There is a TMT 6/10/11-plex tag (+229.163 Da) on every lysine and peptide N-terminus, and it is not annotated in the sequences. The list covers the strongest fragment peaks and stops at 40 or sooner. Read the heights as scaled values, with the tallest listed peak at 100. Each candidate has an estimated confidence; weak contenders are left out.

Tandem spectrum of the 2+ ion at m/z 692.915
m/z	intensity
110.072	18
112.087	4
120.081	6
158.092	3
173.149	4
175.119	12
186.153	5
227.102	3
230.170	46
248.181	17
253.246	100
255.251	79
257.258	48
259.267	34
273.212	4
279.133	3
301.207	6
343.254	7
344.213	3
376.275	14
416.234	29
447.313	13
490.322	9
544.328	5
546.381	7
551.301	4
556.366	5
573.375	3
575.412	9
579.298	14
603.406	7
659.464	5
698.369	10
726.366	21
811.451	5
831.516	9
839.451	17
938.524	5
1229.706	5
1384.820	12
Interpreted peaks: 376.275 y1, 447.313 y2, 546.381 y3, 659.464 y4, 301.207 b1, 416.234 b2, 579.298 b3, 726.366 b4, 839.451 b5, 938.524 b6, 273.212 a1, 551.301 a3, 698.369 a4, 811.451 a5, 1384.820 p, 120.081 imm F, 230.170 cleaved tag
Ranking:
#1 ADYFLVAK, confident
Modifications: only the fixed ones
Formula: C61[13C]8H107N11[15N]2O16
Calculated mass: 1383.8168 Da
Share of listed intensity explained: 36%
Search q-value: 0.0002
Protein: Alpha-1,4 glucan phosphorylase (KIW84_011729, A0A9D5BFS4)
Neutral mass: 1383.815 Da

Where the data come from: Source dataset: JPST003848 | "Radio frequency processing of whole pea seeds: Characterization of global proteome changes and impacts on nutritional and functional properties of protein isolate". The sample comes from Lathyrus oleraceus subsp. oleraceus. Sample conditions: material: seed protein isolate. Digestion of the proteins employed trypsin. MS instrument: Q Exactive.